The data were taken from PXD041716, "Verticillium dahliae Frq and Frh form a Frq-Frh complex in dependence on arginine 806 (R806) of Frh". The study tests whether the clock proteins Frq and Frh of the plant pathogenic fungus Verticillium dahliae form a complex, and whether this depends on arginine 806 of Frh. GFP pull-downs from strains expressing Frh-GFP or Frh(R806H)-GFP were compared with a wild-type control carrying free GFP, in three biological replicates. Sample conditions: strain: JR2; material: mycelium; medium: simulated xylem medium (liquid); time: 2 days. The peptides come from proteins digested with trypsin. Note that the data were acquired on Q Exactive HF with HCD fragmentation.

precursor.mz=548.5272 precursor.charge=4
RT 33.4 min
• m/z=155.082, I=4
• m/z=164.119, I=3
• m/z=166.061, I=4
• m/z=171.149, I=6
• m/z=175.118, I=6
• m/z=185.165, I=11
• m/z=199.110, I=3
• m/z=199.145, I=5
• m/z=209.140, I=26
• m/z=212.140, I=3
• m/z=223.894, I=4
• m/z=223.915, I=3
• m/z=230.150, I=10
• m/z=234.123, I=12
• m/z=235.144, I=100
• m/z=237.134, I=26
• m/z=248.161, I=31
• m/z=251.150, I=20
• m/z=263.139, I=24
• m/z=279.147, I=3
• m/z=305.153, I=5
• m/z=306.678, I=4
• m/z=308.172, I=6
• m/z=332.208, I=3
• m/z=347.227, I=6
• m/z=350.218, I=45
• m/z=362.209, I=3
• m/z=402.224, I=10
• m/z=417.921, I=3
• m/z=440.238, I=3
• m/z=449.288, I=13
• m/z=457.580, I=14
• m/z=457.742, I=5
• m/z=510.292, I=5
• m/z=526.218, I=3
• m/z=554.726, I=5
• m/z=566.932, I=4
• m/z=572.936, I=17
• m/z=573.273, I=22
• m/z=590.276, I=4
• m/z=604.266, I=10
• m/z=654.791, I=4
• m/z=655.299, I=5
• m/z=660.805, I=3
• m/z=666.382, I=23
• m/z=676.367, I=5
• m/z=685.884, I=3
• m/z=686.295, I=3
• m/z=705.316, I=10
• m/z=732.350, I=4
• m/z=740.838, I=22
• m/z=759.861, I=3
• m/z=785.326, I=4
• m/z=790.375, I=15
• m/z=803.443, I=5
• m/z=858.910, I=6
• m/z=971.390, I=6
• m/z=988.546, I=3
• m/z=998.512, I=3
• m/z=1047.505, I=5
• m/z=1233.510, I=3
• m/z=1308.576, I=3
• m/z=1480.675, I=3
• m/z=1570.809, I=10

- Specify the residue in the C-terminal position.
  Lysine, i.e. K.

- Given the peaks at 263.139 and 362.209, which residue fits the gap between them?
  Subtraction gives 99.070, which matches the residue mass of valine (V) (99.068).

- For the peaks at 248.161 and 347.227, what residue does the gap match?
  The interval measures 99.066 and matches valine (V), residue mass 99.068.

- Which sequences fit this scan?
  YVVIHVATTC(cam)DEHGVYVTK
Match probability: 0.99

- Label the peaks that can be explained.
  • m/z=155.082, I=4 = ?
• m/z=164.119, I=3 = ?
• m/z=166.061, I=4 = ?
• m/z=171.149, I=6 = int. VV-CO
• m/z=175.118, I=6 = ?
• m/z=185.165, I=11 = ?
• m/z=199.110, I=3 = ?
• m/z=199.145, I=5 = int. VV
• m/z=209.140, I=26 = int. HV-CO
• m/z=212.140, I=3 = ?
• m/z=223.894, I=4 = ?
• m/z=223.915, I=3 = ?
• m/z=230.150, I=10 = y2-H2O
• m/z=234.123, I=12 = ?
• m/z=235.144, I=100 = a2
• m/z=237.134, I=26 = int. HV
• m/z=248.161, I=31 = y2
• m/z=251.150, I=20 = int. IH
• m/z=263.139, I=24 = b2
• m/z=279.147, I=3 = ?
• m/z=305.153, I=5 = ?
• m/z=306.678, I=4 = b5++
• m/z=308.172, I=6 = int. HVA
• m/z=332.208, I=3 = ?
• m/z=347.227, I=6 = y3
• m/z=350.218, I=45 = int. VIH
• m/z=362.209, I=3 = b3
• m/z=402.224, I=10 = y7++
• m/z=417.921, I=3 = ?
• m/z=440.238, I=3 = ?
• m/z=449.288, I=13 = int. VVIH
• m/z=457.580, I=14 = ?
• m/z=457.742, I=5 = y8-H2O++
• m/z=510.292, I=5 = y4
• m/z=526.218, I=3 = ?
• m/z=554.726, I=5 = ?
• m/z=566.932, I=4 = ?
• m/z=572.936, I=17 = y15+++
• m/z=573.273, I=22 = y15+++ isotope
• m/z=590.276, I=4 = ?
• m/z=604.266, I=10 = y10++
• m/z=654.791, I=4 = y11++
• m/z=655.299, I=5 = ?
• m/z=660.805, I=3 = ?
• m/z=666.382, I=23 = y6
• m/z=676.367, I=5 = ?
• m/z=685.884, I=3 = ?
• m/z=686.295, I=3 = ?
• m/z=705.316, I=10 = y12++
• m/z=732.350, I=4 = ?
• m/z=740.838, I=22 = y13++
• m/z=759.861, I=3 = ?
• m/z=785.326, I=4 = ?
• m/z=790.375, I=15 = y14++
• m/z=803.443, I=5 = y7
• m/z=858.910, I=6 = y15++
• m/z=971.390, I=6 = ?
• m/z=988.546, I=3 = ?
• m/z=998.512, I=3 = ?
• m/z=1047.505, I=5 = y9
• m/z=1233.510, I=3 = ?
• m/z=1308.576, I=3 = y11
• m/z=1480.675, I=3 = y13
• m/z=1570.809, I=10 = ?